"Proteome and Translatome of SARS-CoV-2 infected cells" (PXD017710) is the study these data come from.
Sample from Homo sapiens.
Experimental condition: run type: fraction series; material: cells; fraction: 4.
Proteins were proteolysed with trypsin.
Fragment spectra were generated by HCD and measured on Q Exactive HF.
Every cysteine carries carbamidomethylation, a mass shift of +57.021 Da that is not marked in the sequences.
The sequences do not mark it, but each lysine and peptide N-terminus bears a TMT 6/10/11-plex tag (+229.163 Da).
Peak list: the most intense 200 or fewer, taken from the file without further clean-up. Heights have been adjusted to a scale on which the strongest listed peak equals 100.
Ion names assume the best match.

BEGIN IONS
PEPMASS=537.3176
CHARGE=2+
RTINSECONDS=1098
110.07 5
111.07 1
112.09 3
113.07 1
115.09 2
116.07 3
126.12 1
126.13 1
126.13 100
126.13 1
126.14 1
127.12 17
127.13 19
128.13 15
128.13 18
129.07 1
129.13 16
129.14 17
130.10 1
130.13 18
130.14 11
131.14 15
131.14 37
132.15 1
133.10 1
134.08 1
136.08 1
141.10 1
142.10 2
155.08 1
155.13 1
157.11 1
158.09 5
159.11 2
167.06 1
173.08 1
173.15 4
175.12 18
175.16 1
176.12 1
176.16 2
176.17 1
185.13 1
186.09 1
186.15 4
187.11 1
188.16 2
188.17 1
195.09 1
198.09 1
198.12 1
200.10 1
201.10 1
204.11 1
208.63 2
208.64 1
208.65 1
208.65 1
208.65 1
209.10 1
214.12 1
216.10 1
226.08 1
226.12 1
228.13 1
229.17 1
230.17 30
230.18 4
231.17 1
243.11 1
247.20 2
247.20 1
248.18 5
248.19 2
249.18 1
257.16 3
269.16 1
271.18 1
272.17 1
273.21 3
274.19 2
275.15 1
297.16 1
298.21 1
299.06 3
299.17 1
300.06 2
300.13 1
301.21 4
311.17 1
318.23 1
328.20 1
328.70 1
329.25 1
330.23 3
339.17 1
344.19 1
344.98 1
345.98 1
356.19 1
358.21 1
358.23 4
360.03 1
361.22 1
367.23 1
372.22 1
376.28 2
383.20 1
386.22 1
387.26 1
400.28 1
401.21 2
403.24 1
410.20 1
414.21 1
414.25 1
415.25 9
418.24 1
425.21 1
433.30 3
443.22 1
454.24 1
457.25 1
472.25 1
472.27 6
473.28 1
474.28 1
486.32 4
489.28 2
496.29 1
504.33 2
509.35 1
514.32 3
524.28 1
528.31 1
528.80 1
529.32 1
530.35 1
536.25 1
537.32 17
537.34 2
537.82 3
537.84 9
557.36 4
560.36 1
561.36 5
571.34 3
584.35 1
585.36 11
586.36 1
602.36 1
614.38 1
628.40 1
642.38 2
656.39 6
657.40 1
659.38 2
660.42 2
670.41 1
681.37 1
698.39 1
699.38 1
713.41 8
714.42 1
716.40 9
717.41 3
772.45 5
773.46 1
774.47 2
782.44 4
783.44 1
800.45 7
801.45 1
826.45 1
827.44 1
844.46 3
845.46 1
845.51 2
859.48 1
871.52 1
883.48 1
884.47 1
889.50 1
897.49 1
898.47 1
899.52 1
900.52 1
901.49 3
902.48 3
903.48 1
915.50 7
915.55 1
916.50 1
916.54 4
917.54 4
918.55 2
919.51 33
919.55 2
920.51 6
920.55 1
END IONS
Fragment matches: Imm-R-NH3 = 112.09, reporter = 126.12, reporter = 126.13, reporter = 126.13, reporter = 126.13, reporter = 126.14, reporter = 127.12, reporter = 127.13, reporter = 128.13, reporter = 128.13, reporter = 129.13, reporter = 129.14, reporter = 130.13, reporter = 130.14, reporter = 131.14, reporter = 131.14, reporter M+1 = 132.15, y1-H2O = 157.11, y1-NH3 = 158.09, y1 = 175.12, y1 M+1 = 176.12, AGS-H2O internal = 198.09, AGS internal = 216.10, GGL internal = 228.13, cleaved tag = 230.17, cleaved tag M+1 = 231.17, y2-NH3 = 257.16, y2 = 274.19, GGLA internal = 299.17, a1 = 330.23, y3-NH3 = 344.19, b1 = 358.23, y3 = 361.22, a2 = 387.26, y4-NH3 = 401.21, b2 = 415.25, y4 = 418.24, y5-NH3 = 472.25, b3 = 472.27, b3 M+1 = 473.28, y5 = 489.28, parent-H2O++ = 528.31, parent-NH3++ = 528.80, parent++ = 537.32, parent++ M+1 = 537.82, a4 = 557.36, y6-H2O = 584.35, b4 = 585.36, b4 M+1 = 586.36, y6 = 602.36, a5 = 628.40, b5 = 656.39, b5 M+1 = 657.40, y7 = 659.38, y8-H2O = 698.39, y8-NH3 = 699.38, b6 = 713.41, b6 M+1 = 714.42, y8 = 716.40, y8 M+1 = 717.41, a7 = 772.45, a7 M+1 = 773.46, b7-H2O = 782.44, b7-H2O M+1 = 783.44, b7 = 800.45, b7 M+1 = 801.45, a8 = 871.52, b8 = 899.52, b8 M+1 = 900.52
Best candidate: QGGLAGSVR
Confidence: 0.99
Other candidates: nothing close
Theoretical neutral mass: 1072.6192 Da | Backbone bonds with an ion: 8 of 8 | Protein: Caveolae-associated protein 3 (CAVIN3, Q969G5) | Position in protein: 50-58 | Precursor neutral mass: 1072.621 Da | Residues the ladder does not order: none